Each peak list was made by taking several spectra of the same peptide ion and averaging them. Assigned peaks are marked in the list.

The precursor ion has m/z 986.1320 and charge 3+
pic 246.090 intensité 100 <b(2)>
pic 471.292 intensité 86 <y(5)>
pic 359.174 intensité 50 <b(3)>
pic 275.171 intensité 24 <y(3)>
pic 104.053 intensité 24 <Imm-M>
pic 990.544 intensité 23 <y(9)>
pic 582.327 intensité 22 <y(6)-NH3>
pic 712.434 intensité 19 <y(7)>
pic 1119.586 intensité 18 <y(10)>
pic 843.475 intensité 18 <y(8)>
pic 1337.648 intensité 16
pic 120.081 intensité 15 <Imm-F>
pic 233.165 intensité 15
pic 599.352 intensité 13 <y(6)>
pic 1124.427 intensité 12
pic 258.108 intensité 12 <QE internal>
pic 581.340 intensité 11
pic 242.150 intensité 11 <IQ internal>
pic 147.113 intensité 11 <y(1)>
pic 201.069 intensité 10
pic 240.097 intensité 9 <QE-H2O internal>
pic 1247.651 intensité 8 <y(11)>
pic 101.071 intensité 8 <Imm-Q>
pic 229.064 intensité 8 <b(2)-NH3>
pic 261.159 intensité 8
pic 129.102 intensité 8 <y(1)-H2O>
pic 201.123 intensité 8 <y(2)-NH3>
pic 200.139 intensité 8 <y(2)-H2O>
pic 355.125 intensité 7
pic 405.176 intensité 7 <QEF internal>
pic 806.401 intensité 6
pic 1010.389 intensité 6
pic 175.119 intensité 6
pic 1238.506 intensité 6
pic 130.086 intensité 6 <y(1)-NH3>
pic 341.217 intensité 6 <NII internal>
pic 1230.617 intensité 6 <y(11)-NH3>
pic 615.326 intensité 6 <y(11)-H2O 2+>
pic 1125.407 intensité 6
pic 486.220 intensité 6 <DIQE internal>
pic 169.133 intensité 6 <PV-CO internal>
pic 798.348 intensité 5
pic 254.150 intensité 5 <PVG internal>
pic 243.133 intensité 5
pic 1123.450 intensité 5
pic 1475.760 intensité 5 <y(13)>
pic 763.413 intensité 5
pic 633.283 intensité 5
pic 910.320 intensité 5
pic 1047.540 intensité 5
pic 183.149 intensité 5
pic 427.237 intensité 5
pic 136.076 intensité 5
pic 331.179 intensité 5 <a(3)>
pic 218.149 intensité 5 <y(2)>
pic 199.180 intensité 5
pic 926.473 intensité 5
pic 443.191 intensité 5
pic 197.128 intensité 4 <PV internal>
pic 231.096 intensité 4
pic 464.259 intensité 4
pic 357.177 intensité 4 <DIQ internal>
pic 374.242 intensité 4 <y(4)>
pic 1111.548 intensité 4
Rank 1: MNIIN[Deamidated]GGEHADN[Deamidated]NVDIQEFMIQPVGAK, probability 0.45; or MNIIN[Deamidated]GGEHADNN[Deamidated]VDIQEFMIQPVGAK, probability 0.45; or MNIINGGEHADN[Deamidated]N[Deamidated]VDIQEFMIQPVGAK, probability 0.10
Taxon: Escherichia coli

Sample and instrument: The biological source of the sample is Escherichia coli. Fragmentation = HCD.